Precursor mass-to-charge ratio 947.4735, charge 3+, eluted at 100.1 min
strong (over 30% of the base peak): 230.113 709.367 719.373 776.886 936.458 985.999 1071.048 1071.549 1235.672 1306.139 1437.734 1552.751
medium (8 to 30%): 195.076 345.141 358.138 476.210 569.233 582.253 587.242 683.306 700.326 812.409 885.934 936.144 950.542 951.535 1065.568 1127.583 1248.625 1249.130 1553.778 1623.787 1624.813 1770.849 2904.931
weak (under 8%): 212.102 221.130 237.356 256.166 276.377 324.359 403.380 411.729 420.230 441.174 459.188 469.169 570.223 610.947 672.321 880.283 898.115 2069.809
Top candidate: TQDGGQIGIVTFAN[Deamidated]SDGLDKIGSNLYR
Assignment confidence: near certain, 99%
Mods: deamidation on N14 | Elemental formula: C122H194N34O44 | Share of listed intensity explained: 84% | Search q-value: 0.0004 | Protein: Flagellar basal-body rod protein FlgG (flgG, P23446) | Position in protein: 168-194 | Organism: Bacillus subtilis | Measured neutral mass: 2839.399 Da | Residues whose order the peaks leave open: T1-Q2, G8-I9, S15-D16, G17-L18, G22-R27
Assigned peaks: 212.102 [b2-H2O], 230.113 [b2], 345.141 [b3], 358.138 [int QDGG], 411.729 [y7++], 441.174 [b5-H2O], 459.188 [b5], 569.233 [b6-H2O], 570.223 [b6-NH3], 587.242 [b6], 683.306 [b7-NH3], 700.326 [b7], 709.367 [y6], 719.373 [y13++], 776.886 [y14++], 812.409 [y15++], 885.934 [y16++], 936.458 [y17++], 950.542 [y8], 985.999 [y18++], 1065.568 [y9], 1071.048 [y20++], 1071.549 [y20++ M+1], 1127.583 [y21++], 1235.672 [y11], 1248.625 [y24++], 1249.130 [y24++ M+1], 1306.139 [y25++], 1437.734 [y13], 1552.751 [y14], 1623.787 [y15], 1770.849 [y16]

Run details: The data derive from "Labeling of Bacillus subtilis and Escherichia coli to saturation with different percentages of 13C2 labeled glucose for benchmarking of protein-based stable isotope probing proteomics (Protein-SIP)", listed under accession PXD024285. Species in the dataset: Escherichia coli and Bacillus subtilis subsp. subtilis 6051-HGW. Experimental condition: strain: ATCC 6051; material: cells; medium: Bacillus minimal medium with glucose; treatment: glucose-2-13C labeling; dose: 0% 13C2 glucose (natural abundance). The sample was digested using trypsin. The peptide ions were fragmented by HCD; the mass spectrometer was Q Exactive Plus.